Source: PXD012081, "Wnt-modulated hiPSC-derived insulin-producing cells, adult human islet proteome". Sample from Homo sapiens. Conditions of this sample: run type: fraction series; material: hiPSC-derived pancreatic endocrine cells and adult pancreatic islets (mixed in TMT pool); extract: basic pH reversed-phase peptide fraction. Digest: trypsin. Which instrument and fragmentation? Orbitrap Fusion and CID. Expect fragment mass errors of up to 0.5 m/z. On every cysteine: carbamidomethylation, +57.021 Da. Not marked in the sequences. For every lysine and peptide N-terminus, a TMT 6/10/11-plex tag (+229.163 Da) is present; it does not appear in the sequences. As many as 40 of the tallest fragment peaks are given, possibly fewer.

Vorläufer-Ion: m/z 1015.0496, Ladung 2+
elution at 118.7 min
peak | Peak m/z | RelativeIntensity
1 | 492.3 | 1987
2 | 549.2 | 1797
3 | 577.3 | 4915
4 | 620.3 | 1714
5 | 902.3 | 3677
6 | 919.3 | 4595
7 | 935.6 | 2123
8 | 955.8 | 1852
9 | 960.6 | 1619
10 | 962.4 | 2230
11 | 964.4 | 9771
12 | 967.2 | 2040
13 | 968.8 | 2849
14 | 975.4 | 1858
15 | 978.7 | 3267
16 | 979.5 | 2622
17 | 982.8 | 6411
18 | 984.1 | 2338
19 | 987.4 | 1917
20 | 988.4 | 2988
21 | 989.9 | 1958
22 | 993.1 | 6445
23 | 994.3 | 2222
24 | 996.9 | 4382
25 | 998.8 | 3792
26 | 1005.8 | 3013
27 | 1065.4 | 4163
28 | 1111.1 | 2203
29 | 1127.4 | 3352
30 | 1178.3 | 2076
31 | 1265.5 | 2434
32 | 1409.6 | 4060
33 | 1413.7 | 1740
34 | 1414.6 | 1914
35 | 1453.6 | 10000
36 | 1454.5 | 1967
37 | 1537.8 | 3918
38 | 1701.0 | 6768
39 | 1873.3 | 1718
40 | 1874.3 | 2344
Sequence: VYGAGSSLYGGTITINAR, 0.90
Modifications: only the fixed ones | Formula: C87[13C]4H146N23[15N]O28 | Monoisotopic mass: 2028.0843 Da | Share of listed intensity explained: 37% | Bonds covered: 8 of 17 | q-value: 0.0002 | From protein: E3 ubiquitin-protein ligase BRE1A (RNF20, Q5VTR2) | Residues: 306-323 | Species: Homo sapiens
Fragment annotation: b2+ (492.3); b3+ (549.2); b4+ (620.3); y9+ (902.3); b8+ (964.4); prec-H2O++ (1005.8); y10+ (1065.4); b9+ (1127.4); y11+ (1178.3); y12+ (1265.5); y14+ (1409.6); y16+ (1537.8); y17+ (1701.0)